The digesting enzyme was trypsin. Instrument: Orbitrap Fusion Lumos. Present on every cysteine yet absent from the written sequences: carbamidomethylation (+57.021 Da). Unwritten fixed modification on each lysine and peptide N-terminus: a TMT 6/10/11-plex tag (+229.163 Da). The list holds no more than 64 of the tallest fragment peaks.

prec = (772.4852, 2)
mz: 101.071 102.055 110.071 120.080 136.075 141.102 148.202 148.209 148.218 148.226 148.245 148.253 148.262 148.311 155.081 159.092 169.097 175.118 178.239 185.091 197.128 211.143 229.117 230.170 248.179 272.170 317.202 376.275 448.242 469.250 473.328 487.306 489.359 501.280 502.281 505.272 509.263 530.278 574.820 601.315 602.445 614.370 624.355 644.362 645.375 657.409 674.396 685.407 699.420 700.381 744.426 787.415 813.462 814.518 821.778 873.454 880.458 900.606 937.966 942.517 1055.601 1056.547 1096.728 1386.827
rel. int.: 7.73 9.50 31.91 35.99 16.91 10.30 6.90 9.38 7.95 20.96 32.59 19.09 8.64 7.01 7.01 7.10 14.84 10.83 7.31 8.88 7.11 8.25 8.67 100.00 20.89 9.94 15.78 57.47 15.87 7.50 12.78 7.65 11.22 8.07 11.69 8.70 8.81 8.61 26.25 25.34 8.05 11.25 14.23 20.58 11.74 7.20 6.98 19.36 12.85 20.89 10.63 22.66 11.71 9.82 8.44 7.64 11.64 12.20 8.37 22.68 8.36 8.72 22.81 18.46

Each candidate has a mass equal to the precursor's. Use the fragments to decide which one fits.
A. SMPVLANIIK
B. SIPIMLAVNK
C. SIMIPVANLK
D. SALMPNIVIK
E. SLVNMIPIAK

Best fit: A
Matched ions (b and y): 9 for A, 2 for B, 4 for C, 4 for D and 2 for E.

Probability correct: 0.99
Identified fragments: 230.170: intact tag | 317.202: b1 | 376.275: y1 | 448.242: b2 | 489.359: y2 | 602.445: y3 | 644.362: b4 | 900.606: y6 | 1055.601: b8 | 1096.728: y8